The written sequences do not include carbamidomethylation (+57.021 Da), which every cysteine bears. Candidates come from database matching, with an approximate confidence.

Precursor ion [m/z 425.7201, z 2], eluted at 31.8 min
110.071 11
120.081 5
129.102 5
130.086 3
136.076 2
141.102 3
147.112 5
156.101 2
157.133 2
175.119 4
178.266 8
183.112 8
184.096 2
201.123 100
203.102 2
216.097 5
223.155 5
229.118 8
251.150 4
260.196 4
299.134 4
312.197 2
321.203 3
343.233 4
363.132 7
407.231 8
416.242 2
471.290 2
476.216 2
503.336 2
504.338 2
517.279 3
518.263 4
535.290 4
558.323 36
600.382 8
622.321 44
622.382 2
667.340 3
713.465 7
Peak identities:
y1-H2O	129.102
y1-NH3	130.086
y1	147.112
a2	201.123
internal-SQ	216.097
b2	229.118
y2	260.196
y3-CH4SO	343.233
internal-SQM(+15.99)	363.132
y3	407.231
y4-CH4SO	471.290
internal-LSQM(+15.99)	476.216
y4-H2O	517.279
y4-NH3	518.263
y4	535.290
y5-CH4SO	558.323
y5	622.321
Interpretation: DLSQM(+15.99)LK
Assignment confidence: 0.98
Modifications: oxidation on M5
Molecular formula: C35H63N9O13S
Monoisotopic mass: 849.4266 Da
Precursor error: -1.1 ppm
Matched intensity: 72%
Bonds covered: 5 of 6
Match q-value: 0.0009
Neutral mass: 849.426 Da
Residues the ladder does not order: D1-L2

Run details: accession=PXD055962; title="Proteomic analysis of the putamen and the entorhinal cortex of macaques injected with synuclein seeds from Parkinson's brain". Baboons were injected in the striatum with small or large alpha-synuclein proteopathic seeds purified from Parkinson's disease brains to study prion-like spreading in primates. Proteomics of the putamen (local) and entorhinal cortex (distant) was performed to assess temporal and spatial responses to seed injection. Putamen and entorhinal cortex patches lysed in RIPA; 5 µg protein short SDS-PAGE, in-gel trypsin digestion, peptide extraction; label-free LC-MS/MS on Orbitrap Fusion Lumos. Conditions of this sample: organism: Papio (baboon). Enzyme: trypsin. The mass spectrometer used was Orbitrap Fusion Lumos, with HCD as the fragmentation method.